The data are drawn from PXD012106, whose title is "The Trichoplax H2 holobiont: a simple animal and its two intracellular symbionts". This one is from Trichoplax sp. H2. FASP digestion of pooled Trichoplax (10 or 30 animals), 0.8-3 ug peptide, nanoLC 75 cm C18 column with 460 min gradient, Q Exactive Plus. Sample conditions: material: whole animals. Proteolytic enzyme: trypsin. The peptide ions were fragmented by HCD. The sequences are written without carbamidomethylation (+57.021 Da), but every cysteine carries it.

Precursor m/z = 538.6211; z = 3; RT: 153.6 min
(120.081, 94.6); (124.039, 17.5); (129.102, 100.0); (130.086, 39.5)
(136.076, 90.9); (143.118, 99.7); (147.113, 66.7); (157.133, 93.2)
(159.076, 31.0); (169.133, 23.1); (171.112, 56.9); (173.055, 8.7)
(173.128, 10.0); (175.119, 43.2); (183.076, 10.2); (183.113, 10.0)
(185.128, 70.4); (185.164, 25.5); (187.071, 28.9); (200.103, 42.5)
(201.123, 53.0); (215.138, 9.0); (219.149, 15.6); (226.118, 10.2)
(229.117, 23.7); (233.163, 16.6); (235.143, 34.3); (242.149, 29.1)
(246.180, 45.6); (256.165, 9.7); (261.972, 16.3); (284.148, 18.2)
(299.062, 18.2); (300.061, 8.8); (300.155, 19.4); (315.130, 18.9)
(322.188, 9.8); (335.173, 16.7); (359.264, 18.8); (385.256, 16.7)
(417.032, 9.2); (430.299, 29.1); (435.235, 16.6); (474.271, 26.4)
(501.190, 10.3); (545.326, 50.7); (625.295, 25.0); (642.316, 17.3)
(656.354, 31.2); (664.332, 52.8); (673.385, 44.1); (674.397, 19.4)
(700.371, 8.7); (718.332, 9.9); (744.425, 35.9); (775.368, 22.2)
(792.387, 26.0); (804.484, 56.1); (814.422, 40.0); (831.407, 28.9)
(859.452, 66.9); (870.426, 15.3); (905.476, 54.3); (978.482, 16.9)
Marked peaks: [(147.11, "y1"), (246.18, "y2"), (359.26, "y3"), (430.30, "y4"), (545.33, "y5"), (673.39, "y6"), (744.43, "y7"), (859.45, "y8"), (185.13, "b2"), (256.17, "b3"), (642.32, "b7"), (870.43, "b9"), (129.10, "y1-H2O"), (130.09, "y1-NH3"), (656.35, "y6-NH3"), (625.30, "b7-NH3"), (157.13, "a2"), (300.16, "internal LDA"), (315.13, "internal DAQ")]
Candidate: ALAQNSGLDAQDAIVK [0.99]
Chemical formula: C68H116N20O25; Calculated monoisotopic mass: 1612.8420 Da; Cleavages seen: 11 of 15; Protein: T-complex protein 1 subunit zeta (TRIADDRAFT_38421, B3SAN6); Protein positions: 450-465; Order not shown by the fragments: A1-L2, Q4-G7